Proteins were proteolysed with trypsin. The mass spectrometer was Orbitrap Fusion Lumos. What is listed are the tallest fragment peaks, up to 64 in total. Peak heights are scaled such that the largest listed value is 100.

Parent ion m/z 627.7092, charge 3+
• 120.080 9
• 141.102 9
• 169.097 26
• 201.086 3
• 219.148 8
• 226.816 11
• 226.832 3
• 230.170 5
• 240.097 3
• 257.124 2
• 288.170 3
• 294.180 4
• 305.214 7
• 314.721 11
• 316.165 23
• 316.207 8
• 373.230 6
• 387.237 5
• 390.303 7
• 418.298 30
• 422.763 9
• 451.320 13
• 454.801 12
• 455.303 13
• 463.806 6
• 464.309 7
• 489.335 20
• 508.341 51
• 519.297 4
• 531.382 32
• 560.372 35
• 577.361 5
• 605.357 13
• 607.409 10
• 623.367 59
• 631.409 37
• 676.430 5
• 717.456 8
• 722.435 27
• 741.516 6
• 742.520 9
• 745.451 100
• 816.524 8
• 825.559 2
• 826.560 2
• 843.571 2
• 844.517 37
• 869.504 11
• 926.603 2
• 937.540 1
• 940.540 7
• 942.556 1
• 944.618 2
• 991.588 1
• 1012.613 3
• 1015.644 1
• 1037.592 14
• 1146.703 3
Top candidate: [+304.2071]-IAAANVPAFVS[+27.9949]GK[+304.2071]
Confidence: 0.90
Next best: none
Elemental formula: C74[13C]14H143N17[15N]4O23; Mass error: +2.2 ppm; Share of listed intensity explained: 74%; Bonds covered: 12 of 12; Order not fixed by the main ion series: none
Fragment assignments: 120.080 Imm-F; 141.102 int. PA-CO; 169.097 int. PA; 257.124 int. AAN; 305.214 cleaved tag; 316.165 int. PAF; 390.303 a1; 418.298 b1; 451.320 y1; 489.335 b2; 508.341 y2; 519.297 y7++; 560.372 b3; 605.357 y3-H2O; 623.367 y3; 631.409 b4; 717.456 a5; 722.435 y4; 745.451 b5; 816.524 a6; 844.517 b6; 869.504 y5; 940.540 y6; 1012.613 b8; 1037.592 y7